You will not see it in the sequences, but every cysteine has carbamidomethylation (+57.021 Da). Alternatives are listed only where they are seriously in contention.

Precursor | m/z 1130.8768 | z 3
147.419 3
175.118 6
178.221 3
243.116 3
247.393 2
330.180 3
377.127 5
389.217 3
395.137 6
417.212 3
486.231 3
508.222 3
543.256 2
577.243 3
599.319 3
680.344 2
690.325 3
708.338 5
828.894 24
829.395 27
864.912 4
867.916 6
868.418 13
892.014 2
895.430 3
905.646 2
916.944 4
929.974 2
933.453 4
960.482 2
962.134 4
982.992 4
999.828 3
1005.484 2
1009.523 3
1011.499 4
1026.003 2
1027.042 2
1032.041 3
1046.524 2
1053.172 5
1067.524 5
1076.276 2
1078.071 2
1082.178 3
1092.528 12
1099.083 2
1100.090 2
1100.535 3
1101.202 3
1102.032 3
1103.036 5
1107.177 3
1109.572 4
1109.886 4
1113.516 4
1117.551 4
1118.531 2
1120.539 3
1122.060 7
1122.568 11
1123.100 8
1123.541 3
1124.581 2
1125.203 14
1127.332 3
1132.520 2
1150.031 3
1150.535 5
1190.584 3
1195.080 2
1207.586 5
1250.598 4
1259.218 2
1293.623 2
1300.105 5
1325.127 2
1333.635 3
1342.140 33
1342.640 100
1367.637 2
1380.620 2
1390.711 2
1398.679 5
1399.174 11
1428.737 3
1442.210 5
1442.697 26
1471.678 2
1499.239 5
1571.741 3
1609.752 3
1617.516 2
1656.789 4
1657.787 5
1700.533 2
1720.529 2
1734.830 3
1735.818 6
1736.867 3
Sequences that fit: {"FSCLSLPSSLDYRHAPPCLANFYIFSGDR": "90%"}
Mass error: +3.7 ppm
Cleavages seen: 10 of 28
Observed mass: 3389.609 Da
Peak labels: 175.118 (y1), 377.127 (b3-H2O), 395.137 (b3), 508.222 (b4), 577.243 (b5-H2O), 680.344 (a6), 690.325 (b6-H2O), 708.338 (b6), 828.894 (y14(2+)), 829.395 (y14(2+) isotope), 867.916 (b15(2+)), 1092.528 (b10), 1100.535 (y9-H2O), 1118.531 (y9), 1125.203 (p-NH3(3+)), 1150.031 (y19(2+)), 1150.535 (y19(2+) isotope), 1207.586 (b11), 1293.623 (y22(2+)), 1333.635 (y23-NH3(2+)), 1342.140 (y23(2+)), 1342.640 (y23(2+) isotope), 1398.679 (y24(2+)), 1399.174 (y24(2+) isotope), 1442.210 (y25(2+)), 1656.789 (y14), 1657.787 (y14 isotope), 1734.830 (b15)

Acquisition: Method used for fragmentation: HCD. Material: synthetic peptides.